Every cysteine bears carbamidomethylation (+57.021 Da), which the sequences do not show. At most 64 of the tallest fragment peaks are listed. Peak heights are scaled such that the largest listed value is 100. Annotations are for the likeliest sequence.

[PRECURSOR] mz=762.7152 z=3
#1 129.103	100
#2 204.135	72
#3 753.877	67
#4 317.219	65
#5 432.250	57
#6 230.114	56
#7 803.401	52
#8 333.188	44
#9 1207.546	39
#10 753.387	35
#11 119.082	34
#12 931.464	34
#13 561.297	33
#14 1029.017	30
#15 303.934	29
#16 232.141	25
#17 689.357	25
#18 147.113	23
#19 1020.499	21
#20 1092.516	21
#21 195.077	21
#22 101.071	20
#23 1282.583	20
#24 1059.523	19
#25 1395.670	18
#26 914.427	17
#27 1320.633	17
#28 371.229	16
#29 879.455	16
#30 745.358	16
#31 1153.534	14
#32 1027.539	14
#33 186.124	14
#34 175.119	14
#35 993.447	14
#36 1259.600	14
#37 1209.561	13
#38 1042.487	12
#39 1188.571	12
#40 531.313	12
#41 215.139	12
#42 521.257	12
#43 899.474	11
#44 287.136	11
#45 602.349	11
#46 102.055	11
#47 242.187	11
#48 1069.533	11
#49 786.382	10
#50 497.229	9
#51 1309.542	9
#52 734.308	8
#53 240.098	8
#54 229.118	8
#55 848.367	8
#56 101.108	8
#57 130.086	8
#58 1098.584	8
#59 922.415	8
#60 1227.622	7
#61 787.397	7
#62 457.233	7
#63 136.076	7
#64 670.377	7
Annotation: [(175.119, "y1+ +R"), (232.141, "y2+ +G"), (333.188, "y3+ +T"), (432.250, "y4+ +V"), (561.297, "y5+ +E"), (689.357, "y6+ +Q"), (803.401, "y7+ +N"), (931.464, "y8+ +Q"), (1059.523, "y9+ +Q"), (1188.571, "y10+ +E"), (1259.600, "y11+ +A"), (879.455, "y15++"), (1029.017, "y18++ +GEL"), (230.114, "b2+ +TQ"), (287.136, "b3+ +G"), (899.474, "b8+"), (1027.539, "b9+ +Q"), (1098.584, "b10+ +A"), (1227.622, "b11+ +E"), (786.382, "y7-NH3+"), (914.427, "y8-NH3+"), (457.233, "y8-H2O++"), (1042.487, "y9-NH3+"), (521.257, "y9-H2O++"), (1020.499, "y18-NH3++"), (229.118, "EV internal"), (242.187, "LK internal"), (371.229, "ELK internal"), (101.071, "Imm-Q"), (101.108, "Imm-K"), (102.055, "Imm-E")]
Assignment: TQGELKELQAEQQNQEVTGR
ID confidence: 99%
Modifications: none
Formula: C93H156N30O37
Share of listed intensity explained: 46%
Protein match: Cingulin (Cgn, P59242)
Position in protein: 625-644
Precursor neutral mass: 2285.124 Da
Residues the ladder does not order: T1-Q2, E4-L5, K6-L8

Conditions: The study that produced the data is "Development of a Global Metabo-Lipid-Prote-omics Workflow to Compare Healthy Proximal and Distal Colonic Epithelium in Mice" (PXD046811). Species sampled: Mus musculus. Sample details: genotype: wild type; health: healthy. Digestion enzyme: trypsin. Precursors were fragmented using HCD; instrument: Q Exactive HF-X.